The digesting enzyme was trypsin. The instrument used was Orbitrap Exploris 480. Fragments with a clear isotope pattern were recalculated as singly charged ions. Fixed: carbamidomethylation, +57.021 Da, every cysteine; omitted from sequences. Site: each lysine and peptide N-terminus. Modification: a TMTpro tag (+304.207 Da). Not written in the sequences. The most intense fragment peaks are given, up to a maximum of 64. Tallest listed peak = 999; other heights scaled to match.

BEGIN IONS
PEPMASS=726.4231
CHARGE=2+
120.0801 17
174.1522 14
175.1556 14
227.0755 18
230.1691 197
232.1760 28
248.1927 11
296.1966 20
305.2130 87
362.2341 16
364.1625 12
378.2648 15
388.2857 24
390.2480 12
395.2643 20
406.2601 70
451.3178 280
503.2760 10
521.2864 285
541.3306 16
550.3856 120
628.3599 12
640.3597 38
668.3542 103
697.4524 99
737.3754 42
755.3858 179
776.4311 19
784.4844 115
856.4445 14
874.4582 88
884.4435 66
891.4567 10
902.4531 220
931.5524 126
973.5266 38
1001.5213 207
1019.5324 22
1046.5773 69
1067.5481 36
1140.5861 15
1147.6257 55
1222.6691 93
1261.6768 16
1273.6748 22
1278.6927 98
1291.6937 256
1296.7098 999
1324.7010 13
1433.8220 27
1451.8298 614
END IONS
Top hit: TDFSFVK
Conf.: 99%
Formula: C56[13C]14H108N10[15N]4O18; Calculated mass: 1450.8317 Da; Matched intensity: 58%; Measured neutral mass: 1450.832 Da
Identified fragments:
120.0801	Imm-F
305.2130	whole tag
378.2648	a1
406.2601	b1
451.3178	y1
503.2760	b2-H2O
521.2864	b2
550.3856	y2
640.3597	a3
668.3542	b3
697.4524	y3
737.3754	b4-H2O
755.3858	b4
784.4844	y4
874.4582	a5
884.4435	b5-H2O
902.4531	b5
931.5524	y5
973.5266	a6
1001.5213	b6
1046.5773	y6
1451.8298	prec